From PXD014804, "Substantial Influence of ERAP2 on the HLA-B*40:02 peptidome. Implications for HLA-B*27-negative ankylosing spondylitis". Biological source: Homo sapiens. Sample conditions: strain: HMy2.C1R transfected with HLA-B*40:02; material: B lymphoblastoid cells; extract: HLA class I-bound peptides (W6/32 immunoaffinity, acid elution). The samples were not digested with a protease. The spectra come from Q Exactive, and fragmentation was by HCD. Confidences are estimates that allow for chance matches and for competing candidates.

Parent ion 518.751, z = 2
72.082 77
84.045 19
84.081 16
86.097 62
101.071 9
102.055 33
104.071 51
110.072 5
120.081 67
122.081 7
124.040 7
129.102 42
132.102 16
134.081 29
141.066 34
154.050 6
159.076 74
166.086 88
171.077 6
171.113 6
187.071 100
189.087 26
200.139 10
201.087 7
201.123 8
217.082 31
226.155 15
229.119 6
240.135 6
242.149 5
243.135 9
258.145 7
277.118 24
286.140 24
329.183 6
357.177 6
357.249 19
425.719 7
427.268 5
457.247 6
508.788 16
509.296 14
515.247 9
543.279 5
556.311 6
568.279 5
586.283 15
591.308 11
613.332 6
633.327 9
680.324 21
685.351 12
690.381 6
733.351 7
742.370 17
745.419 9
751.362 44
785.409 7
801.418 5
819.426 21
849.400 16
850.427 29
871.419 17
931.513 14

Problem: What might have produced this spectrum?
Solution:
* GEVAKQEEF: 0.99

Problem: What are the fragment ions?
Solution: 72.082: imm. V, 84.045: imm. E-H2O, 84.081: imm. K-NH3, 101.071: imm. Q, 102.055: imm. E, 120.081: imm. F, 159.076: a2, 166.086: y1, 171.113: VA internal, 187.071: b2, 200.139: AK internal, 201.123: EV-CO internal, 229.119: EV internal, 258.145: a3, 277.118: y2-H2O, 286.140: b3, 329.183: a4, 357.177: b4, 425.719: y7^2+, 427.268: VAKQ internal, 515.247: KQEE internal, 613.332: b6, 680.324: y5, 733.351: y6-H2O, 742.370: b7, 751.362: y6, 850.427: y7, 871.419: b8

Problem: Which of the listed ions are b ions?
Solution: b2, b3, b4, b6, b7 and b8.